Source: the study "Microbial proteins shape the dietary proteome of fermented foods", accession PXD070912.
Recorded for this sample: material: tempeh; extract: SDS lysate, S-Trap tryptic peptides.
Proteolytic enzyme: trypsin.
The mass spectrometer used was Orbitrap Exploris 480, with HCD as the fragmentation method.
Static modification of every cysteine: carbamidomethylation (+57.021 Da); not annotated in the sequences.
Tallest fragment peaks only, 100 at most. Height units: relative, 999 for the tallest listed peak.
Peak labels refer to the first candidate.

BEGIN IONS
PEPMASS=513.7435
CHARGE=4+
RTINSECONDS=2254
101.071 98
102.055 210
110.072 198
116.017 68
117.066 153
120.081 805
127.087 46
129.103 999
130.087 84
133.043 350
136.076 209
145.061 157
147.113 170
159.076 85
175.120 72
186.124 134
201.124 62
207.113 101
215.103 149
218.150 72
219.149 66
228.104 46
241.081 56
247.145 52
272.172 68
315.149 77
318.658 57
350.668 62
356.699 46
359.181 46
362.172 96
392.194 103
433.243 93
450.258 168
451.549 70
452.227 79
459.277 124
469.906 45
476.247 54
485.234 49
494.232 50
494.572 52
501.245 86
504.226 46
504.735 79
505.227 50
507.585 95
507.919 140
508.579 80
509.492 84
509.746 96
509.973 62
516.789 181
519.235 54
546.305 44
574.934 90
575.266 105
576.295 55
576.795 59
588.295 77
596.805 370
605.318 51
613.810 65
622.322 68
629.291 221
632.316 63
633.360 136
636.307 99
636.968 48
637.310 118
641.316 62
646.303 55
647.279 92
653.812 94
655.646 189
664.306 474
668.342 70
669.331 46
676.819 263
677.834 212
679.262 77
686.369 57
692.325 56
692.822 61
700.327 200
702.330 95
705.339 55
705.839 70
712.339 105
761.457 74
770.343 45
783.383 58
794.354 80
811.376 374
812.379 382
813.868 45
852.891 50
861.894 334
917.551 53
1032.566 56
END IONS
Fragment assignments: 147.113 [y1], 218.150 [y2], 433.243 [y5], 633.360 [y7], 761.457 [y8], 917.551 [y10], 459.277 [y10++], 1032.566 [y11], 516.789 [y11++], 596.805 [y12++], 676.819 [y13++], 451.549 [y13+++], 712.339 [y14++], 861.894 [y17++], 574.934 [y17+++], 655.646 [y20+++], 145.061 [b2], 629.291 [b7], 315.149 [b7++], 700.327 [b8], 350.668 [b8++], 129.103 [y1-H2O], 130.087 [y1-NH3], 201.124 [y2-NH3], 588.295 [y12-NH3++], 852.891 [y17-H2O++], 117.066 [a2], 509.492 [precursor-NH3++++], 133.043 [Imm-C(cam)], 509.746 [precursor-NH3++++ iso1], 575.266 [y17+++ iso1]
Interpretation: SGGKPSDACCN[+0.9840]GVKSLSGAAK
Probability: 0.99
Formula: C81H138N26O32S2
Error: +1.8 ppm
Cleavages seen: 13 of 20
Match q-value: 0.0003